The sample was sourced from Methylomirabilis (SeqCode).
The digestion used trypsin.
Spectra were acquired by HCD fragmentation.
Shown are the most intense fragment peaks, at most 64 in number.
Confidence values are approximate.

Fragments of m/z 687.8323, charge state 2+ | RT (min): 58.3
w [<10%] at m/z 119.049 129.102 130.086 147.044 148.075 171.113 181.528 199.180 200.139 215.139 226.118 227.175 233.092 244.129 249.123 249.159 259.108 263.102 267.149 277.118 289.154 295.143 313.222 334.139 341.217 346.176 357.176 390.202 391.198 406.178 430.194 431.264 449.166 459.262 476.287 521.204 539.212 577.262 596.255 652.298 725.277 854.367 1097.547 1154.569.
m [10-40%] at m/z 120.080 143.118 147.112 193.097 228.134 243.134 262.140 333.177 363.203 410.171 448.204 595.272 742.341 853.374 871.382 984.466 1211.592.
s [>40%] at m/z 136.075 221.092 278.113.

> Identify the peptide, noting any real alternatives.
{"YGGLLEFFDADK": "almost certain"}

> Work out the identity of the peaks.
Y immonium = 136.075, b3 = 278.113, b2 = 221.092, y6 = 742.341, a4 = 363.203, y7 = 871.382, y8 = 984.466, y3 = 333.177, y4 = 448.204, y5 = 595.272, internal GGL = 228.134, y2 = 262.140, F immonium = 120.080, internal LE = 243.134, a2 = 193.097, internal FFD = 410.171, y11 = 1211.592, y1 = 147.112, y7-H2O = 853.374, internal GL-CO = 143.118, internal FD = 263.102, b4 = 391.198, y10 = 1154.569, internal EF = 277.118, y1-H2O = 129.102, internal LEF = 390.202, internal FF = 295.143, internal FDAD = 449.166, internal FF-CO = 267.149, y1-NH3 = 130.086, internal LL-CO = 199.180, internal LE-CO = 215.139, internal GGLL = 341.217, internal FDA = 334.139, internal EF-CO = 249.123, y2-H2O = 244.129, internal GL = 171.113, y4-H2O = 430.194, internal EFFD = 539.212, internal LL = 227.175, y9 = 1097.547, internal EF-H2O = 259.108, y5-H2O = 577.262

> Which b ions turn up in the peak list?
b2, b3 and b4.

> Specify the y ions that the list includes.
y1, y2, y3, y4, y5, y6, y7, y8, y9, y10 and y11.

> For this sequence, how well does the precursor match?
The m/z calculates to 687.8324, so the error is -0.2 ppm.

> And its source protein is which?
Methane monooxygenase (MELA_02441, A0A564ZMG2, Candidatus Methylomirabilis), residues 377 to 388.